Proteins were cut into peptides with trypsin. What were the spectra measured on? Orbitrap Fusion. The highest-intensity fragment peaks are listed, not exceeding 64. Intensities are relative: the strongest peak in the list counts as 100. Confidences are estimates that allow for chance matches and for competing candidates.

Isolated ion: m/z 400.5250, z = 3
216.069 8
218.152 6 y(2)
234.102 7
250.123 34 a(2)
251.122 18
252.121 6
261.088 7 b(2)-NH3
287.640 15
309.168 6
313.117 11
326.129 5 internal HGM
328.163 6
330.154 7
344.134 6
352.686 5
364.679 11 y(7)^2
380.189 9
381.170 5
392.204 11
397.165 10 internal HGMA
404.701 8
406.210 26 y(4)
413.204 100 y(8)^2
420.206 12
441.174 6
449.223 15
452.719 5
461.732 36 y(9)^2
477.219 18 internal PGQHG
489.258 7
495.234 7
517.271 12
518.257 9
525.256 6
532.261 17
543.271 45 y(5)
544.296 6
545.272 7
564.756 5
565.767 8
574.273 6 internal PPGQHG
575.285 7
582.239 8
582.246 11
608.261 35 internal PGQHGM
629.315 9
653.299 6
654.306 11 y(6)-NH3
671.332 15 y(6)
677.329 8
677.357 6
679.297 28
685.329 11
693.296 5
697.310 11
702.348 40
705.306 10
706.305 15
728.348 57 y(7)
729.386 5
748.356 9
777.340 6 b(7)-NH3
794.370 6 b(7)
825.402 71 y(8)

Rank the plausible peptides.
NYPPGQHGMAK (confidence 99%)